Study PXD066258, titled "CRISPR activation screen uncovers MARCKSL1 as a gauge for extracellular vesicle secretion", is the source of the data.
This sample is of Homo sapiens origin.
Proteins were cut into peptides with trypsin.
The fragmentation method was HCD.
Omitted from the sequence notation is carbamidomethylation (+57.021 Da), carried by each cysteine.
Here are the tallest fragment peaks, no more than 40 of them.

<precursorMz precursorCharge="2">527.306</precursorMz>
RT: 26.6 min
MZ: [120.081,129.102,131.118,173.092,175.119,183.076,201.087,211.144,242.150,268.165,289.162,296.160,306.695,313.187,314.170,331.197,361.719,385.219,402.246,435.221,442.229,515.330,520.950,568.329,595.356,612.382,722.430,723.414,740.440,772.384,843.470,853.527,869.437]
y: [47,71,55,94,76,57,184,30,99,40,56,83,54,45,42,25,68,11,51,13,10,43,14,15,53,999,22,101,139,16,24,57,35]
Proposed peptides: {"EALQPLINR": "firm, 99%"}
PTMs: none
Molecular formula: C46H80N14O14
Monoisotopic mass: 1052.5978 Da
Cleavages seen: 7 of 8
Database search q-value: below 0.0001
Protein: Dedicator of cytokinesis protein 7 (DOCK7, Q96N67)
Position in protein: 2103-2111
Marked peaks: 173.092 (a2+); 175.119 (y1+); 183.076 (b2-H2O+); 201.087 (b2+); 211.144 (internal PL); 242.150 (internal LQ); 289.162 (y2+); 296.160 (b3-H2O+); 306.695 (y5++); 313.187 (internal ALQ); 314.170 (b3+); 385.219 (y3-NH3+); 402.246 (y3+); 442.229 (b4+); 515.330 (y4+); 595.356 (y5-NH3+); 612.382 (y5+); 723.414 (y6-NH3+); 740.440 (y6+); 853.527 (y7+)